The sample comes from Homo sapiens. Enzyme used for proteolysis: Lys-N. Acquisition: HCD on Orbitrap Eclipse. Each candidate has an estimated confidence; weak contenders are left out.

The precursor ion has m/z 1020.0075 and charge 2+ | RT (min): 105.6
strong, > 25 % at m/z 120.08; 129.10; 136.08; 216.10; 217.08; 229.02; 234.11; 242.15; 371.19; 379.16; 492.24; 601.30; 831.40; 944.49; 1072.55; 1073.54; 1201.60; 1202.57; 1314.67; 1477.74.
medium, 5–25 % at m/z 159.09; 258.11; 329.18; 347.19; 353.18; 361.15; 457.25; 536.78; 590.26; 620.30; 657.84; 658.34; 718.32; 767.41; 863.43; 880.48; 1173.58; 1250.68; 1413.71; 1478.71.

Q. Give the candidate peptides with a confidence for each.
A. KNM[Oxidation]AEQIIQEIYSQIQS
Chance of being right: 99%
Other candidates: none

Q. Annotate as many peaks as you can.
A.
234.11: y2 +QS
347.19: y3 +I
590.26: b5
718.32: b6 +Q
831.40: b7 +I
944.49: b8 +I
1072.55: b9 +Q
536.78: b9^2
1201.60: b10 +E
601.30: b10^2
1314.67: b11 +I
657.84: b11^2
1477.74: b12 +Y
216.10: y2-H2O
217.08: y2-NH3
329.18: y3-H2O
457.25: y4-H2O
767.41: b7-CH4SO
880.48: b8-CH4SO
1250.68: b11-CH4SO
242.15: int(QI)
258.11: int(EQ)
353.18: int(EQI-H2O)
371.19: int(EQI)
379.16: int(YSQ)
492.24: int(IYSQ)
136.08: imm(Y)
658.34: b11^2 iso1

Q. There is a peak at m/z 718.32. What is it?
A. At m/z 718.32: b6, corresponding to the first 6 residues (KNMAEQ), charge 1+.

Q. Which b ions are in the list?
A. b5, b6, b7, b8, b9, b10, b11 and b12.